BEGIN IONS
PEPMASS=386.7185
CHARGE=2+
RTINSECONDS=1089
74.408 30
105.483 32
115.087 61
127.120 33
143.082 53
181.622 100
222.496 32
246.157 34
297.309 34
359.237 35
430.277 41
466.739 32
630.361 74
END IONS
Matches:
* AAEAALAR	high
Elemental formula: C32H57N11O11 | Matched intensity: 50% | Cleavages seen: 4 of 7
Annotation: 630.361 is y6, 115.087 is a2, 143.082 is b2, 430.277 is y4, 359.237 is y3, 246.157 is y2

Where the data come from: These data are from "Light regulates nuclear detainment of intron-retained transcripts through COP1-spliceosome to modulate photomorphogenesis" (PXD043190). The sample comes from Arabidopsis thaliana. The sample: genotype: DCS2 overexpression (YFP tag); treatment: immunoprecipitation bait DCS2 (YFP tag). Protein cleavage by trypsin. Acquired on Orbitrap Fusion with HCD.